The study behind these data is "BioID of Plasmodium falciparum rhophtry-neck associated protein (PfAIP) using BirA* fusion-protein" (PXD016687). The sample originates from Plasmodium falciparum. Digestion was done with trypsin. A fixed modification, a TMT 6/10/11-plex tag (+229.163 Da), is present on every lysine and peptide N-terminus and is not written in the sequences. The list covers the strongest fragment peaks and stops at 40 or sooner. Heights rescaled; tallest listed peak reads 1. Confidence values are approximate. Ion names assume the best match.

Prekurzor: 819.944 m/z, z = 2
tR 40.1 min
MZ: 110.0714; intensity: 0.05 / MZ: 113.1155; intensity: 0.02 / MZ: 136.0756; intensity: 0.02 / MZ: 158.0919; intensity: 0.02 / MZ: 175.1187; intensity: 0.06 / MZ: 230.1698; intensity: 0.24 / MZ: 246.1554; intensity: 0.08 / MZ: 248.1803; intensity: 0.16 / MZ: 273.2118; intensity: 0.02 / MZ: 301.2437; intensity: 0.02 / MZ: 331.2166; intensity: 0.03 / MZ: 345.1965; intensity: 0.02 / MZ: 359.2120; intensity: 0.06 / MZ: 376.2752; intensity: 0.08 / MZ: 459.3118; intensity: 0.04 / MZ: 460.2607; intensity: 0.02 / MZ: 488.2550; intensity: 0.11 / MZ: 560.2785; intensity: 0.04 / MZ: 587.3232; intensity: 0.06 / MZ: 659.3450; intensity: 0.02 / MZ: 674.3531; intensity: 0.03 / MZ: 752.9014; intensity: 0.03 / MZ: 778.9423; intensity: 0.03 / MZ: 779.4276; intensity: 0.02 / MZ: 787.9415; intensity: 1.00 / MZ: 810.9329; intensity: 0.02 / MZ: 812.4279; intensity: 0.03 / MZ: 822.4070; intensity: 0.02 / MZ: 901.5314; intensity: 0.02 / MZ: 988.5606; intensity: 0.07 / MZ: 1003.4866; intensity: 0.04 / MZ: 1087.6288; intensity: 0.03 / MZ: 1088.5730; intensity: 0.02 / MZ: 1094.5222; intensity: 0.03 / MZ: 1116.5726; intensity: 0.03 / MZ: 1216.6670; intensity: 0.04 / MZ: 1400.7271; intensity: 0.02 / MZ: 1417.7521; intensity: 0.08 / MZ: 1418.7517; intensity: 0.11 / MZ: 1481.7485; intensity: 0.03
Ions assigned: [(376.2752, "y1+"), (359.2120, "b1+"), (488.2550, "b2+"), (587.3232, "b3+"), (674.3531, "b4+"), (1003.4866, "b8+"), (1116.5726, "b9+"), (459.3118, "y2-CH4SO+"), (901.5314, "y7-CH4SO+"), (988.5606, "y8-CH4SO+"), (1087.6288, "y9-CH4SO+"), (1216.6670, "y10-CH4SO+"), (331.2166, "a1+"), (460.2607, "a2+"), (1088.5730, "a9+"), (787.9415, "precursor-CH4SO++"), (810.9329, "precursor-H2O++"), (230.1698, "whole tag")]
Assignment: EEVSGGTNLM[+15.9949]K
Match probability: 0.99
Modifications: oxidation on M10 | Formula: C63[13C]8H121N15[15N]2O24S | Bonds covered: 7 of 10 | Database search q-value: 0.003 | Species: Plasmodium falciparum | Precursor neutral mass: 1637.873 Da